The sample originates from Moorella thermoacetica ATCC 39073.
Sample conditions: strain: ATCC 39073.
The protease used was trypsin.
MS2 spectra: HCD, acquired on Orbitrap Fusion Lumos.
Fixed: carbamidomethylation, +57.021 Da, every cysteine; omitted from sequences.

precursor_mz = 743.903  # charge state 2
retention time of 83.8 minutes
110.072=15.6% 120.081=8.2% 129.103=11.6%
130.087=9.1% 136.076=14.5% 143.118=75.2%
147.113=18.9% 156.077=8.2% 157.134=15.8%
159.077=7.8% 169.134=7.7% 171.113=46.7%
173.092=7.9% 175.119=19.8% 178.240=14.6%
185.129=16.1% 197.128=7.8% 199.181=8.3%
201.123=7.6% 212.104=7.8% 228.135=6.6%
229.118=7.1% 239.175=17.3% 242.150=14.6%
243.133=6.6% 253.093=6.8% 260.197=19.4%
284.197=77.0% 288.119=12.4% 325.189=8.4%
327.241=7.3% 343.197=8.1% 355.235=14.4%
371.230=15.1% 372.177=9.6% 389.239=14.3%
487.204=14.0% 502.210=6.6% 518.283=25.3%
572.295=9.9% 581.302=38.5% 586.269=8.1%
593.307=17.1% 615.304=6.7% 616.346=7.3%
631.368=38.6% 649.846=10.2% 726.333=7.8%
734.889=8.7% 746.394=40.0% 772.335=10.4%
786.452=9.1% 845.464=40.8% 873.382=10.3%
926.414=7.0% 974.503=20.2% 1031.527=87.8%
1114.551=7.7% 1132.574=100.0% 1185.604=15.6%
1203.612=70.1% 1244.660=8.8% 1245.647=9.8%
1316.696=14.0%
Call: GILATGEVDLEEIK
Assignment confidence: firm, 99%
Mods: none | Formula: C65H111N15O24 | Intensity explained: 74% | Bond coverage: 12 of 13 | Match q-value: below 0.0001 | Measured neutral mass: 1485.791 Da | Order taken from the database: G1-I2
Peak identities:
- 147.113: y1
- 260.197: y2
- 389.239: y3
- 518.283: y4
- 631.368: y5
- 746.394: y6
- 845.464: y7
- 974.503: y8
- 1031.527: y9
- 1132.574: y10
- 1203.612: y11
- 1316.696: y12
- 171.113: b2
- 284.197: b3
- 355.235: b4
- 129.103: y1-H2O
- 130.087: y1-NH3
- 371.230: y3-H2O
- 1185.604: y11-H2O
- 593.307: y11-H2O++
- 649.846: y12-H2O++
- 143.118: a2
- 327.241: a4
- 157.134: internal LA-CO
- 159.077: internal TG
- 173.092: internal AT
- 185.129: internal LA
- 201.123: internal EV-CO
- 229.118: internal EV
- 243.133: internal LE
- 288.119: internal TGE
- 343.197: internal LATG
- 372.177: internal LEE
- 487.204: internal DLEE